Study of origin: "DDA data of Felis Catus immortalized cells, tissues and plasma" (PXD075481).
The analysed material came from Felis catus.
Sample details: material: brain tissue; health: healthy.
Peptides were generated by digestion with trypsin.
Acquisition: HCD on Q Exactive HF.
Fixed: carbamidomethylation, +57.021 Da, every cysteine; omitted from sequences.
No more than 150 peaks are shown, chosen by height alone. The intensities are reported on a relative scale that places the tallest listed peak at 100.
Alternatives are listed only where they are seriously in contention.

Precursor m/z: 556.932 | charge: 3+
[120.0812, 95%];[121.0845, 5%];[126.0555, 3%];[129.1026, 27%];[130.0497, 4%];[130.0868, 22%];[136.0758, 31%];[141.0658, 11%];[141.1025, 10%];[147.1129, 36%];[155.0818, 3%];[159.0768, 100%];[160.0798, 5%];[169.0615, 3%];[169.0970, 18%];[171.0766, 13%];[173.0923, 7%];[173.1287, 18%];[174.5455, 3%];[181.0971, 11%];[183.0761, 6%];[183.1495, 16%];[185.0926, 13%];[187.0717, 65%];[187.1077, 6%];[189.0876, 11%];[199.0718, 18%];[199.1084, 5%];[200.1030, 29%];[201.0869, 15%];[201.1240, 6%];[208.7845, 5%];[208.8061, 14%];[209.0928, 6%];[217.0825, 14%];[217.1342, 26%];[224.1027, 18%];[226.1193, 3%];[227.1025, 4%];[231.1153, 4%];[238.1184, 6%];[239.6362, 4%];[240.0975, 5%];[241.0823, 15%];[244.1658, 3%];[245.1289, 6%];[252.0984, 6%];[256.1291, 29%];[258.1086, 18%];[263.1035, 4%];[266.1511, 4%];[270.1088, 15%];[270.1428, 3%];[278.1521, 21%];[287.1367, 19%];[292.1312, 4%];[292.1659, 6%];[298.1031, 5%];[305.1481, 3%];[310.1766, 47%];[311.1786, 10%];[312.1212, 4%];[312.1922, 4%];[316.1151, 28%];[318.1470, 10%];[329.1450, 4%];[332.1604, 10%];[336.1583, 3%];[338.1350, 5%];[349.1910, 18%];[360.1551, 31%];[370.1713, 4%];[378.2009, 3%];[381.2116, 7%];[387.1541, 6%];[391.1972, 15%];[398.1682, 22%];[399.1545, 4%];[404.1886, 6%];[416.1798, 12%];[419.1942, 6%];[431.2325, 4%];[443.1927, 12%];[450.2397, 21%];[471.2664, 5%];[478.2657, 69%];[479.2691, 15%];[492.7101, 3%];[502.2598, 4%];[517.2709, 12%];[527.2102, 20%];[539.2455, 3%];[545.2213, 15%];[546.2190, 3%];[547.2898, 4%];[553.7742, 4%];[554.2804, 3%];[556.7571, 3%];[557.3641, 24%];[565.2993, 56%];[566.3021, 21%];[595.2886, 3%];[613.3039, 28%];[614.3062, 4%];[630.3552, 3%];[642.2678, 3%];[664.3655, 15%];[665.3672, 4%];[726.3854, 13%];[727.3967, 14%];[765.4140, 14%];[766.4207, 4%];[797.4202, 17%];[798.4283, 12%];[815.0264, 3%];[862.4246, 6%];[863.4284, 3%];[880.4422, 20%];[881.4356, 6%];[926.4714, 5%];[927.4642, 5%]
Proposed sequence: ESAQEPFDTVSPAYK, 99%
Chemical formula: C74H109N17O27 | Protein match: Microtubule-associated protein (MAP2, A0ABI7YUH5) | Position in protein: 766-780 | Species: Felis catus | Precursor neutral mass: 1667.774 Da | Residues the ladder does not order: E1-S2, A3-Q4
Interpreted peaks:
m/z 147.11: y1+
m/z 310.18: y2+
m/z 381.21: y3+
m/z 478.27: y4+
m/z 239.64: y4++
m/z 565.30: y5+
m/z 664.37: y6+
m/z 765.41: y7+
m/z 880.44: y8+
m/z 217.08: b2+
m/z 416.18: b4+
m/z 545.22: b5+
m/z 642.27: b6+
m/z 129.10: y1-H2O+
m/z 130.09: y1-NH3+
m/z 292.17: y2-H2O+
m/z 547.29: y5-H2O+
m/z 862.42: y8-H2O+
m/z 553.77: y10-H2O++
m/z 199.07: b2-H2O+
m/z 270.11: b3-H2O+
m/z 398.17: b4-H2O+
m/z 399.15: b4-NH3+
m/z 527.21: b5-H2O+
m/z 189.09: a2+
m/z 238.12: int SPA-H2O
m/z 256.13: int SPA
m/z 287.14: int SAQ
m/z 329.15: int AQE
m/z 332.16: int PAY
m/z 360.16: int PFD
m/z 419.19: int SPAY
m/z 120.08: imm. F
m/z 136.08: imm. Y
m/z 121.08: imm. F isotope
m/z 311.18: y2+ isotope
m/z 479.27: y4+ isotope
m/z 554.28: y10-H2O++ isotope
m/z 566.30: y5+ isotope
m/z 665.37: y6+ isotope
m/z 766.42: y7+ isotope
m/z 863.43: y8-H2O+ isotope
Another precursor seems to contribute: DAEALYTAMK/2 at m/z 556.77, with b2+ 187.07, y2+ 278.15, b3+ 316.12, y3+ 349.19, b4+ 387.15, y4+ 450.24, y5+ 613.30, y6+ 726.39, y7+ 797.42, y8+ 926.47